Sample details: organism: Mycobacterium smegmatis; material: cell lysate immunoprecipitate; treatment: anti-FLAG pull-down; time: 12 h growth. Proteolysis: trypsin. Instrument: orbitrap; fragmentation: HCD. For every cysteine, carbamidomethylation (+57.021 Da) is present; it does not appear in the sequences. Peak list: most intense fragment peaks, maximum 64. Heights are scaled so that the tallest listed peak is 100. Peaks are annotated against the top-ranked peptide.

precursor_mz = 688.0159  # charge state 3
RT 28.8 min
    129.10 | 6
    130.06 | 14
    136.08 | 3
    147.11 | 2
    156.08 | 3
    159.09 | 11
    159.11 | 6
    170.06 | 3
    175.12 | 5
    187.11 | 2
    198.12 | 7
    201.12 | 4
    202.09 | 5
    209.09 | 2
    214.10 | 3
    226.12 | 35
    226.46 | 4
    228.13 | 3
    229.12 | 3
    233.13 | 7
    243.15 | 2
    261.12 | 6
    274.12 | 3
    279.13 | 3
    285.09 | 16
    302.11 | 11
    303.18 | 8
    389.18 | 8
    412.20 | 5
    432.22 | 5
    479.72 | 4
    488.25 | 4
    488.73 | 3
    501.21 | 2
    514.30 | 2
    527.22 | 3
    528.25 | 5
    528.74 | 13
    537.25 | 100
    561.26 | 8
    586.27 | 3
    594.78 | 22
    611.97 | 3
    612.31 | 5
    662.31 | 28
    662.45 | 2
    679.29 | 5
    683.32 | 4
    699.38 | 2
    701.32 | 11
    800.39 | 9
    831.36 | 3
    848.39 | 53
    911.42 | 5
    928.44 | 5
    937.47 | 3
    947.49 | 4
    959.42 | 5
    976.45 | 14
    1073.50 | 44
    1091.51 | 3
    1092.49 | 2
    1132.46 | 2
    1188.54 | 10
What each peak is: 175.12 = y1 +R, 683.32 = y6, 911.42 = y8 +DL, 611.97 = y17³⁺, 229.12 = b2 +LD, 937.47 = b9, 201.12 = a2, 612.31 = y17³⁺ isotope
Candidates: {"LDTRPPGAELTDLGHDQAR": 0.90}
Modifications: none
Formula: C86H140N28O31
Theoretical neutral mass: 2061.0239 Da
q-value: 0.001
Measured neutral mass: 2061.026 Da